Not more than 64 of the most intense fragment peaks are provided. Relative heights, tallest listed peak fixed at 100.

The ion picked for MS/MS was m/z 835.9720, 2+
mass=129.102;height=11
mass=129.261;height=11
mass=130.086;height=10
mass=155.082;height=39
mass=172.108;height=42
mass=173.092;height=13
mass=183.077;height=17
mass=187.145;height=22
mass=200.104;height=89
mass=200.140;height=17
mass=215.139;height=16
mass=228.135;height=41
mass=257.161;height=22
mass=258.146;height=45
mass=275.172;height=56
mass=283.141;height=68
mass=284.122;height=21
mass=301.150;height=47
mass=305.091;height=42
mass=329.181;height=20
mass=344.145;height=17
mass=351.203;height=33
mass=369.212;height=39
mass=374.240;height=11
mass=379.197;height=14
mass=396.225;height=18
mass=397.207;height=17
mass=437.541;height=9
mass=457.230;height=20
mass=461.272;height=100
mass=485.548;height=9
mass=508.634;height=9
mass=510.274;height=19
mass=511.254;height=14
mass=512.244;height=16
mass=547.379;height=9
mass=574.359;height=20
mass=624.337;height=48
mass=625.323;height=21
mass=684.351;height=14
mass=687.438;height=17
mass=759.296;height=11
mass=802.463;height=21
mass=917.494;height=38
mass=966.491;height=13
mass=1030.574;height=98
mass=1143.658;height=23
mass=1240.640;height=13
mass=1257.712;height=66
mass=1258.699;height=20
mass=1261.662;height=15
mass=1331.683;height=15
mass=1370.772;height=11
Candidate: QATINILDDLISVQK (99%)
Mods: none
Chemical formula: C73H127N19O25
Theoretical neutral mass: 1669.9251 Da
Error: +2.6 ppm
Explained intensity: 80%
Cleavages seen: 12 of 14
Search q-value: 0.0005
From protein: TATA-binding protein interacting (TIP20) domain-containing protein (SMACR_07972, A0A8S8ZMD9)
Identified fragments:
461.272: y4
1030.574: y9
200.104: b2
283.141: b3-H2O
1257.712: y11
275.172: y2
624.337: b6-NH3
301.150: b3
258.146: y2-NH3
172.108: a2
228.135: IN internal
155.082: AT-H2O internal
917.494: y8
1143.658: y10
187.145: TI-CO internal
257.161: y2-H2O
284.122: b3-NH3
802.463: y7
329.181: TIN internal
457.230: ILDD internal
574.359: y5
510.274: b5-H2O
396.225: b4-H2O
183.077: b2-NH3
344.145: LDD internal
687.438: y6
200.140: IN-CO internal
397.207: b4-NH3
215.139: TI internal
511.254: b5-NH3
966.491: b9-H2O
173.092: AT internal
129.102: y1-H2O
1370.772: y12
374.240: y3
130.086: y1-NH3

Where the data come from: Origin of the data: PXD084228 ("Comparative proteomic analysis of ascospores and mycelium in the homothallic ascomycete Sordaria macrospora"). The sample was prepared from Sordaria macrospora. Recorded for this sample: genotype: wild type; medium: SWG medium. Proteolysis: trypsin. The peptide ions were fragmented by HCD; the mass spectrometer was Q Exactive HF.